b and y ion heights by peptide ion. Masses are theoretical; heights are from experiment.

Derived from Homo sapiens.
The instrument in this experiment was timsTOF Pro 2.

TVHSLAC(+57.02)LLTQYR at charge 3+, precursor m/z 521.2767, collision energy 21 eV
567.289 100.0 <y4>
680.373 87.5 <y5>
882.450 80.4 <b8>
340.690 60.8 <y5²⁺>
694.356 60.1 <b12²⁺>
612.824 59.8 <y10²⁺>
538.298 58.5 <b5>
284.148 57.6 <y4²⁺>
769.366 53.1 <b7>
385.187 52.4 <b7²⁺>
466.241 48.6 <y3>
441.729 46.6 <b8²⁺>
681.353 44.7 <y11²⁺>
609.336 43.1 <b6>
498.271 41.8 <b9²⁺>
793.457 28.0 <y6>
995.534 28.0 <b9>

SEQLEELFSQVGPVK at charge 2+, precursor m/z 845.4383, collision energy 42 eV
714.414 100.0 <y7>
861.483 95.0 <y8>
499.324 86.2 <y5>
345.140 85.1 <b3>
974.567 59.4 <y9>
587.267 51.7 <b5>
1232.652 50.2 <y11>
400.255 48.7 <y4>
343.234 40.2 <y3>
716.310 38.3 <b6>
976.462 36.8 <b8>
829.394 30.6 <b7>
627.382 29.9 <y6>
1103.609 21.8 <y10>
1063.494 21.1 <b9>
1347.643 20.7 <b12>
458.225 19.5 <b4>
1345.736 19.2 <y12>

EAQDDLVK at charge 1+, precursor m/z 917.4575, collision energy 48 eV
444.173 100.0 <b4>
474.292 80.8 <y4>
589.319 72.0 <y5>
672.284 69.6 <b6>
717.378 48.0 <y6>
771.352 42.4 <b7>
559.199 37.6 <b5>
788.415 36.8 <y7>

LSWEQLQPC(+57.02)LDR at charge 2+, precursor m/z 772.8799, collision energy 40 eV
660.313 100.0 <y5>
644.304 35.2 <b5>
901.456 34.9 <y7>
1344.636 32.8 <y10>
516.245 30.6 <b4>
788.372 24.9 <y6>
1431.669 22.0 <y11>
885.446 20.3 <b7>
1029.515 19.6 <y8>
757.388 17.9 <b6>
1158.557 2.6 <y9>

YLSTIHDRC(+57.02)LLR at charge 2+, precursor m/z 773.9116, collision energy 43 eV
832.446 100.0 <y6>
969.505 88.4 <y7>
578.318 72.1 <b5>
277.155 58.9 <b2>
1082.589 58.9 <y8>
1183.636 52.0 <y9>
1383.753 48.8 <y11>
1270.668 16.3 <y10>

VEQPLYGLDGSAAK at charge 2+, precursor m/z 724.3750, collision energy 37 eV
357.177 100.0 <b3>
1091.573 84.8 <y11>
548.267 70.4 <y6>
661.352 68.8 <y7>
881.436 48.0 <y9>
718.373 43.2 <y8>
433.241 36.0 <y5>

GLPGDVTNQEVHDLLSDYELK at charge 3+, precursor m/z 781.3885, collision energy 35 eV
851.918 100.0 <y14²⁺>
902.442 94.2 <y15²⁺>
1038.000 90.8 <y18²⁺>
539.282 63.8 <b6>
1086.526 60.4 <y19²⁺>
1009.489 58.1 <y17²⁺>
1095.557 54.6 <y9>
1232.616 51.7 <y10>
552.303 48.9 <y4>
794.896 48.9 <y13²⁺>
754.362 41.4 <y6>
754.373 40.2 <b8>
980.530 31.6 <y8>
867.446 31.0 <y7>

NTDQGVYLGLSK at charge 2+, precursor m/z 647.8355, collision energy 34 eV
680.398 100.0 <y6>
216.098 70.9 <b2>
517.334 69.7 <y5>
234.145 61.9 <y2>
459.183 61.9 <b4>
347.229 54.8 <y3>
331.125 49.0 <b3>
1079.573 38.7 <y10>
836.488 34.8 <y8>
964.546 29.7 <y9>
404.250 25.8 <y4>

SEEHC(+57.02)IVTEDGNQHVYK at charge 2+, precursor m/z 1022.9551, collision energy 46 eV
643.214 100.0 <b5>
483.183 81.6 <b4>
546.303 75.3 <y4>
1089.496 71.8 <y9>
788.405 70.1 <y6>
1200.484 62.1 <b10>
310.176 59.2 <y2>
674.362 41.4 <y5>
855.367 39.6 <b7>
845.426 38.5 <y7>
1190.544 37.9 <y10>
1499.607 37.9 <b13>
1289.612 33.9 <y11>
1085.457 25.3 <b9>
756.298 20.1 <b6>

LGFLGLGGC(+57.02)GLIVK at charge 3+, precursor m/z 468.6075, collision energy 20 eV
645.866 100.0 <y13²⁺>
803.444 15.5 <y8>
916.528 14.2 <y9>
373.715 12.8 <y7²⁺>
488.287 10.1 <b5>
715.414 8.4 <b8>
746.423 6.7 <y7>
458.768 1.0 <y9²⁺>

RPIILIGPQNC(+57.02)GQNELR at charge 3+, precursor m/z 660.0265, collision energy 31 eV
593.413 100.0 <b5>
990.442 80.1 <y8>
494.819 60.7 <b9²⁺>
636.791 59.5 <y11²⁺>
367.245 56.3 <b3>
706.497 52.5 <b6>
438.703 48.1 <y7²⁺>
608.280 47.5 <y10²⁺>
480.329 43.7 <b4>
382.263 43.4 <b7²⁺>
763.519 43.4 <b7>
631.856 38.0 <b11²⁺>
876.399 33.9 <y7>
417.246 30.4 <y3>
716.369 25.3 <y6>
1118.501 25.3 <y9>
659.347 24.7 <y5>
1102.673 24.7 <b10>
660.366 22.8 <b12²⁺>
531.289 19.0 <y4>
988.630 17.7 <b9>
1272.575 15.8 <y11>